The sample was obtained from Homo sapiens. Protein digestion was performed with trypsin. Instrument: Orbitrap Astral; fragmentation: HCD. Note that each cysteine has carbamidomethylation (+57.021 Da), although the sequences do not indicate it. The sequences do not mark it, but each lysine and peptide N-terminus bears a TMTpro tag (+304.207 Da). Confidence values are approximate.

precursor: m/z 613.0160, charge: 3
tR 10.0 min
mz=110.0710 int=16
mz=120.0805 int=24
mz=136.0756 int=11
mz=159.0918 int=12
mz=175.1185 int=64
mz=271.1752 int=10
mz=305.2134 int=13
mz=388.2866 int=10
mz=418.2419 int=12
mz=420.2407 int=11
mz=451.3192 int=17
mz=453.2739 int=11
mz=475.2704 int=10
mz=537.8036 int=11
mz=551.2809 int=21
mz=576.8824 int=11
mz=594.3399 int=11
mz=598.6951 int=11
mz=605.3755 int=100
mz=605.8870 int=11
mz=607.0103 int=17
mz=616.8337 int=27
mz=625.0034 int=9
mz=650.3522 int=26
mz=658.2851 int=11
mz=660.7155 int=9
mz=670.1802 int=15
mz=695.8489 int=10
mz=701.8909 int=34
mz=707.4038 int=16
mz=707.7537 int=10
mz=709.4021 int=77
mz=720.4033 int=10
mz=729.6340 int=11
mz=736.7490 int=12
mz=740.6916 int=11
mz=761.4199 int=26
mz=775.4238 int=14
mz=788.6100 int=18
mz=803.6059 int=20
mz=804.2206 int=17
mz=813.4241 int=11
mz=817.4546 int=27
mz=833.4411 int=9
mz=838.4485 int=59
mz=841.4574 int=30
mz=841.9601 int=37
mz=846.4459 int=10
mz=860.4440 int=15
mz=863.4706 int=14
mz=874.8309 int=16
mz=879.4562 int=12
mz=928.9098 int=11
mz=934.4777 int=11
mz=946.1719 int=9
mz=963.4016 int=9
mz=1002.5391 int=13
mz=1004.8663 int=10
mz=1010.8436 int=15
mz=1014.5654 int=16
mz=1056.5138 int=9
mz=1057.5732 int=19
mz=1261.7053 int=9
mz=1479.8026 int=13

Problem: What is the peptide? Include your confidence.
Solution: DMVITRPDIGFLR
Match probability: 0.99

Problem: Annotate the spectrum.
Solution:
mz,ion
175.1185,y1
605.3755,y5
720.4033,y6
817.4546,y7
537.8036,y9^2
709.4021,y12^2
420.2407,b1
551.2809,b2
650.3522,b3
616.8337,b8^2
701.8909,b10^2
775.4238,b11^2
271.1752,y2-17
418.2419,y3-17
475.2704,y4-17
1057.5732,y9-17
607.0103,precursor-18^3
120.0805,immonium F
305.2134,tag ion

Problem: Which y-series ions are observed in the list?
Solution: y1, y5, y6, y7, y9 and y12.

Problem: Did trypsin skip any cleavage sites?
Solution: There are none.